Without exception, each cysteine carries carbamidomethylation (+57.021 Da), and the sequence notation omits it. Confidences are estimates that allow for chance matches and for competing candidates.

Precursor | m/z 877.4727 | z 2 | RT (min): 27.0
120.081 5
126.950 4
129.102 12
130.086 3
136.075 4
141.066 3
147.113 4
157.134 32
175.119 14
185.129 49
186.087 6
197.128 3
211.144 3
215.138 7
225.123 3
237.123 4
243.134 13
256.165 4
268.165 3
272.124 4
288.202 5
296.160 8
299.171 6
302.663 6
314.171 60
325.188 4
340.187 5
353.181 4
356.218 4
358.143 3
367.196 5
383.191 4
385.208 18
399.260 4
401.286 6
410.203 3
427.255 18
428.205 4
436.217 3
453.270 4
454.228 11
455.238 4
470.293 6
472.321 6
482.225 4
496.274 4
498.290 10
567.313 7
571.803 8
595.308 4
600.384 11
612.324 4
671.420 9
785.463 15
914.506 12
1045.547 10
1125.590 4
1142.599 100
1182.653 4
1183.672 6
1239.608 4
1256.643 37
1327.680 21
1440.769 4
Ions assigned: 175.119 is y1 +R, 288.202 is y2 +I, 401.286 is y3 +L, 472.321 is y4 +A, 600.384 is y6 +GA, 671.420 is y7 +A, 785.463 is y8 +N, 914.506 is y9 +E, 1045.547 is y10 +M, 1142.599 is y11 +P, 571.803 is y11(2+), 1256.643 is y12 +N, 1327.680 is y13 +A, 1440.769 is y14 +L, 185.129 is b2 +AI, 314.171 is b3 +E, 427.255 is b4 +L, 498.290 is b5 +A, 1239.608 is y12-NH3, 296.160 is b3-H2O, 595.308 is b6-NH3, 157.134 is a2, 399.260 is a4, 186.087 is int AN, 215.138 is int IE-CO, 225.123 is int IE-H2O, 243.134 is int IE, 256.165 is int AAL, 299.171 is int LAN, 356.218 is int IEL, 358.143 is int PME
Best hit: AIELANPMENAGAALIR
P(correct): 99%
Chemical formula: C75H128N22O24S; Mass error: +6.6 ppm; Bonds covered: 14 of 16; From protein: RuBisCO large subunit-binding protein subunit alpha, chloroplastic (LOC100846575, I1IW31); Position in protein: 94-110; Protein's organism: Brachypodium distachyon; Observed mass: 1752.931 Da

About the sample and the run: The material is from Brachypodium distachyon. The sample: material: leaf; health: healthy; extract: co-immunoprecipitation eluate, in-gel trypsin digest. enzyme=trypsin. MS/MS on Q Exactive HF, fragmentation by HCD.